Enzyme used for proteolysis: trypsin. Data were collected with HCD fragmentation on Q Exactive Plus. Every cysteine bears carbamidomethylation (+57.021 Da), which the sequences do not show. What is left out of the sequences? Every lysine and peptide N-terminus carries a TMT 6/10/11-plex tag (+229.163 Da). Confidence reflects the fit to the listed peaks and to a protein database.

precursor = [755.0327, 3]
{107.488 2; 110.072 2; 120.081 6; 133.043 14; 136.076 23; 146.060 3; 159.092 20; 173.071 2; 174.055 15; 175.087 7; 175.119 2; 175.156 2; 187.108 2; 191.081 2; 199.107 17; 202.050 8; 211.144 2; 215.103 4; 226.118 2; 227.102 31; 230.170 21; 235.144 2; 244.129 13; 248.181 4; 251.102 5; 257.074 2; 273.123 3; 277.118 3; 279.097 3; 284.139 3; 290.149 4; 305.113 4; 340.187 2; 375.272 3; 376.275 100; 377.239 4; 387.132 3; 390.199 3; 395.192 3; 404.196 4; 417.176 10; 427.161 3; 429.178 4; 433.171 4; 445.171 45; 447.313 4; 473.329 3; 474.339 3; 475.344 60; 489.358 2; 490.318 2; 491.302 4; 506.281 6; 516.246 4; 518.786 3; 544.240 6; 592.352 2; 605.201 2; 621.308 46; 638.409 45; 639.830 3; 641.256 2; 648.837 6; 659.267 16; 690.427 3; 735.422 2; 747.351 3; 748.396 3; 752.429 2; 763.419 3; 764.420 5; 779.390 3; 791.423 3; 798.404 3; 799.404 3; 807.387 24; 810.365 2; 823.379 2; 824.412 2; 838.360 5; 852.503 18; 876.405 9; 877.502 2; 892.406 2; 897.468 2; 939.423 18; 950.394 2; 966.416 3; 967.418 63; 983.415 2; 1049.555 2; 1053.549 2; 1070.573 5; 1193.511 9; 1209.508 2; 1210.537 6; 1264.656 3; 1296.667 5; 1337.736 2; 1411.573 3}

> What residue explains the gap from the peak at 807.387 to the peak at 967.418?
The gap comes to 160.031. The residue that fits is cysteine (C) with carbamidomethylation, residue mass 160.031.

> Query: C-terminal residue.
That is lysine (K).

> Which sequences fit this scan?
1. FEDWCPEW(+31.99)VDYVK [probable, 90%]

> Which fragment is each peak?
376.275  y1
967.418  b5
475.344  y2
621.308  b3
638.409  y3
445.171  internal PEW(+31.99)
227.102  internal PE
807.387  b4
136.076  immonium Y
230.170  intact tag
159.092  immonium W
852.503  y5
939.423  a5
199.107  internal PE-CO
659.267  internal PEW(+31.99)VD
133.043  immonium C(cam)
1193.511  b7
120.081  immonium F
506.281  b2
648.837  y8^2
544.240  internal PEW(+31.99)V
1296.667  y8
1070.573  y6
251.102  internal DY-CO
377.239  b1
433.171  internal W(+31.99)VD
215.103  internal VD
279.097  internal DY
387.132  internal CPE
779.390  a4
1411.573  b8
427.161  internal PEW(+31.99)-H2O
639.830  y8-H2O^2
605.201  internal CPEW(+31.99)
1053.549  y6-NH3
735.422  y4-H2O
187.108  internal VD-CO